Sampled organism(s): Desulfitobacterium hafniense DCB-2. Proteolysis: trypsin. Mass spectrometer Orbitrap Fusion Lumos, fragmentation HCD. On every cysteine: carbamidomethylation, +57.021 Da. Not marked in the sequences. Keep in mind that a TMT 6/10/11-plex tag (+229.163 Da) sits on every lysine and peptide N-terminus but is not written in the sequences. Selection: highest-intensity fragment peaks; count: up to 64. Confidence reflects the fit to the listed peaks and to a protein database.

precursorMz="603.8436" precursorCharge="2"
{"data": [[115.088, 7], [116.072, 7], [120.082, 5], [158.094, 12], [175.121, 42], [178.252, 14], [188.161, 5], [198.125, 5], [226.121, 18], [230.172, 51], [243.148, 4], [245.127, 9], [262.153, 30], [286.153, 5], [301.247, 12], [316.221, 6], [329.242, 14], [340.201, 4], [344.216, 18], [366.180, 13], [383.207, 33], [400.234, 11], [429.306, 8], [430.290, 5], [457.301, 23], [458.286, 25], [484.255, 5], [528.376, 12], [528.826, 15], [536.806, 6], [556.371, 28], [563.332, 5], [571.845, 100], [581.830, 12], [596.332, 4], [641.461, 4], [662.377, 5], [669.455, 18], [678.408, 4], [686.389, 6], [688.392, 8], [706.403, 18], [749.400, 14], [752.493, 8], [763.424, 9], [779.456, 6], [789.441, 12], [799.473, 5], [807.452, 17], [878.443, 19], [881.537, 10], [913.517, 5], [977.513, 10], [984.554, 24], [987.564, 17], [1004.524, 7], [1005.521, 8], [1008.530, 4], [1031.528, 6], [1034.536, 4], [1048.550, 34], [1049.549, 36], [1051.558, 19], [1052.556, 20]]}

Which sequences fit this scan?
VEFTTPQR (confidence 0.95)

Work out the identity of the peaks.
y1 (175.12); y3 (400.23); y6 (749.40); y7 (878.44); b1 (329.24); b2 (458.29); b4 (706.40); b5 (807.45); y1-NH3 (158.09); y2-NH3 (286.15); y3-NH3 (383.21); y4-NH3 (484.26); b4-H2O (688.39); b5-H2O (789.44); a1 (301.25); a2 (430.29); a4 (678.41); a5 (779.46); Imm-F (120.08); intact tag (230.17)

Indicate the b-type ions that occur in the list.
b1, b2, b4 and b5.

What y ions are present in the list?
y1, y3, y6 and y7.

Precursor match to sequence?
Error in ppm: +9.9 (calculated m/z 603.8376).